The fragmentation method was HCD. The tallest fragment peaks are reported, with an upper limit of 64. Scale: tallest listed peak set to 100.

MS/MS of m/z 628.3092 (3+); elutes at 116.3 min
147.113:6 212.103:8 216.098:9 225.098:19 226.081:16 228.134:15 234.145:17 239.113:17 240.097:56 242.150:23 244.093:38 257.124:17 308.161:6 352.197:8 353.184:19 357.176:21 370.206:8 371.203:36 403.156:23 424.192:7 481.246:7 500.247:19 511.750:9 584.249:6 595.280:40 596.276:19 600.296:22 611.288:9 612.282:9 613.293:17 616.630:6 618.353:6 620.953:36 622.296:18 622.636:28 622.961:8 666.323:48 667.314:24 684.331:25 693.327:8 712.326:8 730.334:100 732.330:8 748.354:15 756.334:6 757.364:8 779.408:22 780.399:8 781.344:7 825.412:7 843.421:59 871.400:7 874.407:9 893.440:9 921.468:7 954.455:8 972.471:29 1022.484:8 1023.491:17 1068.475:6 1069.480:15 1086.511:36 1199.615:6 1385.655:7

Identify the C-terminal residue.
K, that is, lysine.

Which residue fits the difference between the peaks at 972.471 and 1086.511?
The interval measures 114.040 and matches asparagine (N), residue mass 114.043.

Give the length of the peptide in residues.
16 residues.

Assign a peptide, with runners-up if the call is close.
QQLQDALNELTEEHSK (confidence 99%)

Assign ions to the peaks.
730.33: y6 | 843.42: y7 | 240.10: b2-NH3 | 666.32: b6-H2O | 595.28: b5-H2O | 244.09: internal QD | 1086.51: y9 | 371.20: y3 | 972.47: y8 | 622.64: parent-NH3^3 | 684.33: b6 | 242.15: internal QL | 779.41: b7-H2O | 600.30: y10^2 | 357.18: internal LQD | 500.25: y4 | 353.18: b3-NH3 | 225.10: internal HS | 613.29: b5 | 234.15: y2 | 257.12: b2 | 239.11: b2-H2O | 228.13: internal LN | 1069.48: y9-NH3 | 748.35: y13-H2O^2 | 893.44: b8-H2O | 216.10: internal QD-CO | 1022.48: b9-H2O | 757.36: y13^2 | 693.33: y12^2 | 954.46: y8-H2O | 370.21: b3 | 352.20: b3-H2O | 712.33: y6-H2O | 825.41: y7-H2O | 481.25: b4-NH3 | 1385.66: y12 | 147.11: y1

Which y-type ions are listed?
y1, y2, y3, y4, y6, y7, y8, y9, y10, y12 and y13.

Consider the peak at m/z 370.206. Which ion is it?
m/z 370.206 is identified as b3, representing the first 3 residues (QQL), charge 1+.

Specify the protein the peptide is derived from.
Nuclear mitotic apparatus protein 1 (NUMA1, Q14980), residues 335 to 350.

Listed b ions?
b2, b3, b5 and b6.